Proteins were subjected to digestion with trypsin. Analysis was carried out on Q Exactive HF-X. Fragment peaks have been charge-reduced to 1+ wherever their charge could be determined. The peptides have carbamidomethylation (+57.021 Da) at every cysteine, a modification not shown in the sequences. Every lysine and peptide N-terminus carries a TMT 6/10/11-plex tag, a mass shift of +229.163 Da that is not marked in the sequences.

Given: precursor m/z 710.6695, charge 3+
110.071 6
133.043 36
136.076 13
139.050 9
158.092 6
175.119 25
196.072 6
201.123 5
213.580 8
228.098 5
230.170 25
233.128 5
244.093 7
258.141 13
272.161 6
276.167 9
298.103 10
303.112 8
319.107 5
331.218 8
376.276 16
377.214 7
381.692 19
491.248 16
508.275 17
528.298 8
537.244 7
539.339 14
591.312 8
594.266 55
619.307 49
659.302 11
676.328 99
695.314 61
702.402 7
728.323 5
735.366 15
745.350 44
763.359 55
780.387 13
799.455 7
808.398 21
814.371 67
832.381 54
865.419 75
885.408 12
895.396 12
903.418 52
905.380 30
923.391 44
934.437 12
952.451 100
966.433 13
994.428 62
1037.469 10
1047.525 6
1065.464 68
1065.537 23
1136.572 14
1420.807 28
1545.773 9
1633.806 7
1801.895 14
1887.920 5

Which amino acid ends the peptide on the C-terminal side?
R (arginine).

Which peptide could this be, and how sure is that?
TCQGSCAALSGLTGCTTR
Match confidence: very strong, 99%

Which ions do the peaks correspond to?
175.119 y1 +R; 276.167 y2 +T; 377.214 y3 +T; 537.244 y4 +C; 594.266 y5 +G; 695.314 y6 +T; 808.398 y7 +L; 865.419 y8 +G; 952.451 y9 +S; 1065.537 y10 +L; 1136.572 y11 +A; 331.218 b1 +T; 491.248 b2 +C; 619.307 b3 +Q; 676.328 b4 +G; 763.359 b5 +S; 923.391 b6 +C; 994.428 b7 +A; 1065.464 b8 +A; 158.092 y1-NH3; 934.437 y9-H2O; 1047.525 y10-H2O; 659.302 b4-NH3; 745.350 b5-H2O; 905.380 b6-H2O; 591.312 a3; 735.366 a5; 895.396 a6; 966.433 a7; 1037.469 a8; 201.123 internal-LS; 272.161 internal-ALS; 303.112 internal-CAA; 319.107 internal-SCA; 133.043 Imm-C(cam); 230.170 cleaved tag

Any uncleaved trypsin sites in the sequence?
There are none.

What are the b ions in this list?
b1, b2, b3, b4, b5, b6, b7 and b8.

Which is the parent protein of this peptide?
IgGFc-binding protein (FCGBP, Q9Y6R7), residues 5133 to 5150.

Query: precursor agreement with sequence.
theoretical_mz=710.6695; error=0.0 ppm.